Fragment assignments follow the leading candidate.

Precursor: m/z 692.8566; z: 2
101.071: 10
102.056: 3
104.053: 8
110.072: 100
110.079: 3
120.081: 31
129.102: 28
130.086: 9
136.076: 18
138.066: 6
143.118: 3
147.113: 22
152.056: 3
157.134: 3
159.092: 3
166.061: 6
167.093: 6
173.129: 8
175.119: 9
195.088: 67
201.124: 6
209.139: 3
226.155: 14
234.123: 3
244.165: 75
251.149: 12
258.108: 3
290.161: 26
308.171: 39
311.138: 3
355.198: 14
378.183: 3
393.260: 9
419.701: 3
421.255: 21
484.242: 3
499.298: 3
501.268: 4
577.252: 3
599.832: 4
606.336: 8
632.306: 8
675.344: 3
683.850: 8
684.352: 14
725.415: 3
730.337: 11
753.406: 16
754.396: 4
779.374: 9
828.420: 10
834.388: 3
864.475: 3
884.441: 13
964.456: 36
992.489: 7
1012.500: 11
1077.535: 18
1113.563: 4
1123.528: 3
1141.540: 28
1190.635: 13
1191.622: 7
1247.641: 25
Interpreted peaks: y1 at 147.11 | y2 at 244.17 | y4 at 501.27 | y5 at 632.31 | y6 at 779.37 | y8 at 964.46 | y9 at 1077.54 | y11 at 1247.64 | b2 at 195.09 | b3 at 308.17 | b4 at 421.26 | b6 at 606.34 | b7 at 753.41 | b8 at 884.44 | b9 at 1012.50 | b10 at 1141.54 | y1-H2O at 129.10 | y1-NH3 at 130.09 | y2-H2O at 226.16 | y3-H2O at 355.20 | y4-NH3 at 484.24 | b3-H2O at 290.16 | b10-H2O at 1123.53 | a2 at 167.09 | a4 at 393.26 | prec-H2O++ at 683.85 | internal QE at 258.11 | immonium Q at 101.07 | immonium E at 102.06 | immonium M at 104.05 | immonium H at 110.07 | immonium F at 120.08
Sequences that fit:
  HGLIGQFMQEPK, probability 99%
PTMs: none | Molecular formula: C62H97N17O17S | Error: +1.3 ppm | Intensity explained: 78% | Bonds covered: 10 of 11 | Source protein: Inter-alpha-trypsin inhibitor heavy chain H2 (ITIH2, P19823) | Position in protein: 857-868 | Precursor neutral mass: 1383.699 Da | Order not fixed by the main ion series: G5-Q6

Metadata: The specimen is from Homo sapiens. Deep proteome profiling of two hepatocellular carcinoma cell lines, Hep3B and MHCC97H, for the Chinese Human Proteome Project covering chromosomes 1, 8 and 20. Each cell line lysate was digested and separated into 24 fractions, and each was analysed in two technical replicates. The sample: run type: fraction series; strain: Hep3B; material: cells; health: hepatocellular carcinoma; method: Q Exactive, data-dependent LC-MS/MS; fraction: fraction 12. Fragmentation = HCD.